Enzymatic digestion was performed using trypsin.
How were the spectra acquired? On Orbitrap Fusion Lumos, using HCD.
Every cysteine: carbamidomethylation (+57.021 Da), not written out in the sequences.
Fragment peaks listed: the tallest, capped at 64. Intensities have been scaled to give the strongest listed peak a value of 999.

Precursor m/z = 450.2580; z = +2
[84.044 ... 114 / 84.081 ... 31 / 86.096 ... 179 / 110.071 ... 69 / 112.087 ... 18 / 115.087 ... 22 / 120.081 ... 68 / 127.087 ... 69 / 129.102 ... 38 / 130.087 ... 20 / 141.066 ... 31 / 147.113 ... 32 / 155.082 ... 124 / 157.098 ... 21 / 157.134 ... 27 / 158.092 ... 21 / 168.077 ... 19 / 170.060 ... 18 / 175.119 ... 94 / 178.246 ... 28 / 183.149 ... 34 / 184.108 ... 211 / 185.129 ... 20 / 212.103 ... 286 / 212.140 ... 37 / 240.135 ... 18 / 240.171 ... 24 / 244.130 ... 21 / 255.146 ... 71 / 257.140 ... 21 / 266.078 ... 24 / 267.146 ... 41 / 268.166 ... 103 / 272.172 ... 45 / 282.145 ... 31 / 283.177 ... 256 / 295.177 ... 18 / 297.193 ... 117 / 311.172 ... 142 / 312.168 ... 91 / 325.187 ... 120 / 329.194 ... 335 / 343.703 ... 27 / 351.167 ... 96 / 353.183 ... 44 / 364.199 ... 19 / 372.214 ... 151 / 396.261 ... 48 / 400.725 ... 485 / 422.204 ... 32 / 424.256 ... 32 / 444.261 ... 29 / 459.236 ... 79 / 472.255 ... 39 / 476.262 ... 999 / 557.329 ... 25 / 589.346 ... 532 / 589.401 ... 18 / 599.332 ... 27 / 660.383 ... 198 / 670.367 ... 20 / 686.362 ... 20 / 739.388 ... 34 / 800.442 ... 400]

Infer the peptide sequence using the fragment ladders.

In neutral form, the 2+ precursor at m/z 450.2580 has a mass of 898.501 Da.

y ions in order from the C-terminus, measured from water plus a proton (19.018):
y1 175.119: +156.101 = R
y2 272.172: +97.053 = P
y3 329.194: +57.022 = G
y4 476.262: +147.068 = F
y5 589.346: +113.084 = L/I
y6 660.383: +71.037 = A
y? 800.442: +140.059 = residues not identified by this step
Last y -> MH+ (whole peptide): 99.07 = V

b ions, from the N-terminus, starting at a proton (1.007):
b? 157.098: +156.091 = possibly R, or G + V
b? 240.135: +83.037 = T(-18.01)
b? 311.172: +71.037 = A
b? 424.256: +113.084 = L/I

The complement of y 800.442 lies 57.02 from b 157.098: G

Match: VGT(-h2o)AIFGPR, calculated mass 898.502 Da. These steps cannot tell L from I.

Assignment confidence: 0.90
Annotation: 476.262 (y4), 589.346 (y5), 400.725 (y8^2), 800.442 (y8), 329.194 (y3), 212.103 (GT(-h2o)A internal), 283.177 (a4), 660.383 (y6), 86.096 (imm L/I), 372.214 (y7^2), 311.172 (b4), 155.082 (T(-h2o)A internal), 325.187 (GT(-h2o)AI internal), 268.166 (T(-h2o)AI internal), 175.119 (y1), 312.168 (y3-NH3), 459.236 (y4-NH3), 255.146 (y2-NH3), 127.087 (T(-h2o)A-CO internal), 120.081 (imm F), 396.261 (a5), 272.172 (y2), 129.102 (a2), 212.140 (a3), 424.256 (b5), 141.066 (GT(-h2o) internal), 157.134 (AI-CO internal), 157.098 (b2), 158.092 (y1-NH3), 185.129 (AI internal), 295.177 (y5^2), 240.135 (b3), 112.087 (imm R-NH3)